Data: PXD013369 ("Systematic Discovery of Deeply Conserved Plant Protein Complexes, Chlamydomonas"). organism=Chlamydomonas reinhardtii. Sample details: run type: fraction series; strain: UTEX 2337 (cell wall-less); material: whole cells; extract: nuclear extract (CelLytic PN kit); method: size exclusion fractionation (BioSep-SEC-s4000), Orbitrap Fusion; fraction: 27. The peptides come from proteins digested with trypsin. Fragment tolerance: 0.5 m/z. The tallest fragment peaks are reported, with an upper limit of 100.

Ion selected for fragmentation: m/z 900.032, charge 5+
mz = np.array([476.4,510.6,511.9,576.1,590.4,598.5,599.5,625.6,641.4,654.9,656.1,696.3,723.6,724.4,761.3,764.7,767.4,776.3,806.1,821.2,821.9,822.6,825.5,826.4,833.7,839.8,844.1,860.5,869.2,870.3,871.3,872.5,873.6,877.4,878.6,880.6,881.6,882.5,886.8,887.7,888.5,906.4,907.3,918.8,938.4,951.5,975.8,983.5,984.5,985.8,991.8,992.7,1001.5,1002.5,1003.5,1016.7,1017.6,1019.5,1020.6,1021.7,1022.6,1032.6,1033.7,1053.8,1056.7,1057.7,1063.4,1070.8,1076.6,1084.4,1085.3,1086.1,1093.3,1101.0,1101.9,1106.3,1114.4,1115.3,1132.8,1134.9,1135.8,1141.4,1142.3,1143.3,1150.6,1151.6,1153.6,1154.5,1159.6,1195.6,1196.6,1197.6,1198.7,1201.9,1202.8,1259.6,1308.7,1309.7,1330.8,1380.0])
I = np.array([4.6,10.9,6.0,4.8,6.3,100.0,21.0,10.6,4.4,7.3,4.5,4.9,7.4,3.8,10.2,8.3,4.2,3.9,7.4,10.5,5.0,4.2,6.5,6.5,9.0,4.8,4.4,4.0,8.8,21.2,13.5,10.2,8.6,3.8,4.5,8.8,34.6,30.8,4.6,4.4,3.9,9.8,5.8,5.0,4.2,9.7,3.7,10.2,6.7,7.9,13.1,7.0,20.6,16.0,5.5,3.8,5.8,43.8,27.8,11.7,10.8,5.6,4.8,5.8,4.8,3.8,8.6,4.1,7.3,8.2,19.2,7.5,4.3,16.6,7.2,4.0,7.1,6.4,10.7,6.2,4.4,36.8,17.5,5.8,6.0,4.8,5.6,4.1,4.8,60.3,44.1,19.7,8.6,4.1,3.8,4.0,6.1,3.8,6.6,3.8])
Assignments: 598.5: y10²⁺ | 696.3: y6 | 833.7: y14²⁺ | 869.2: y15²⁺ | 906.4: b7 | 907.3: b7 iso1 | 938.4: y8 | 1001.5: b8-H2O | 1002.5: b8-H2O iso1 | 1019.5: b8 | 1020.6: b8 iso1 | 1085.3: b19²⁺ | 1195.6: y10 | 1196.6: y10 iso1
Possible peptides:
1. MFETFSYLPPLSDEQIAAQVDYIVANGWIPC(+57.02)LEFAESDK isolated at M+2 (65%)
2. MFETFSYLPPLSDEQIAAQVDYIVAN(+0.98)GWIPC(+57.02)LEFAESDK isolated at M+1 (25%)
3. another sequence or form (10%)
From protein: Ribulose bisphosphate carboxylase small subunit, chloroplastic 2 (RBCS2, P08475)
Position in protein: 56-94
Taxon: Chlamydomonas reinhardtii
Precursor neutral mass: 4495.124 Da (M+2 peak)